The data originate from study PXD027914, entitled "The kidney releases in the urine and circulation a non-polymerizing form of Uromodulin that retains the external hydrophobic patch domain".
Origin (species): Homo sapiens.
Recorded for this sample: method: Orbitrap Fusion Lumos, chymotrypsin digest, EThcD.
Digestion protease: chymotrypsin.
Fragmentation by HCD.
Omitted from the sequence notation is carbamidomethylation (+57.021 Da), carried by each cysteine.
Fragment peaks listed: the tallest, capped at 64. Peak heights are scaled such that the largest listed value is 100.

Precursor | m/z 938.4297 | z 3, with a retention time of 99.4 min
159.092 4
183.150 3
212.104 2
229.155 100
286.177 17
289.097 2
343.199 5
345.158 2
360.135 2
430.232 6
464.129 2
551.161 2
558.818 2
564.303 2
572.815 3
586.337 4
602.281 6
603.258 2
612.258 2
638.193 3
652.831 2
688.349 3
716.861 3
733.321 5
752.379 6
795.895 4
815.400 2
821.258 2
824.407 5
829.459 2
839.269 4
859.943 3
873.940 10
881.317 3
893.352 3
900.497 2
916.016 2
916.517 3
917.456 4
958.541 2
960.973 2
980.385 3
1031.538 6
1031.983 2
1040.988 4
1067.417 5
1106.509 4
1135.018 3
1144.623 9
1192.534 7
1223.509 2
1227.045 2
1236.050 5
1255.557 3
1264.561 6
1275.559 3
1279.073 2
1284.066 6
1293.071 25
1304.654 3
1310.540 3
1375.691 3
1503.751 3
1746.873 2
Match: WGTKIKDAMICAGASGVSSCMGDSGGPL 99%
Mods: only the fixed ones
Precursor mass error: +0.7 ppm
Intensity explained: 89%
Bond coverage: 22 of 27
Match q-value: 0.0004
Neutral mass: 2812.267 Da
Stretches of unproven order: W1-T3, K4-I5, K6-D7, P27-L28
Ions assigned: 159.092: immonium W | 212.104: int GGP | 229.155: y2 | 286.177: y3 | 289.097: int CAG | 343.199: y4 | 345.158: b3 | 360.135: int CAGA | 430.232: y5 | 464.129: int CMGD | 564.303: b10-17^2+ | 572.815: b10^2+ | 586.337: b5 | 602.281: y7 | 652.831: b11^2+ | 688.349: b12^2+ | 716.861: b13^2+ | 733.321: y8 | 752.379: b14^2+ | 795.895: b15^2+ | 815.400: b16-18^2+ | 824.407: b16^2+ | 829.459: b7 | 873.940: b17^2+ | 893.352: y9 | 900.497: b8 | 917.456: b18^2+ | 960.973: b19^2+ | 980.385: y10 | 1031.538: b9 | 1031.983: b20-18^2+ | 1040.988: b20^2+ | 1067.417: y11 | 1106.509: b21^2+ | 1135.018: b22^2+ | 1144.623: b10 | 1192.534: b23^2+ | 1223.509: y13 | 1227.045: b24-18^2+ | 1236.050: b24^2+ | 1255.557: b25-18^2+ | 1264.561: b25^2+ | 1284.066: b26-18^2+ | 1293.071: b26^2+ | 1304.654: b11 | 1310.540: y14 | 1375.691: b12 | 1503.751: b14 | 1746.873: b17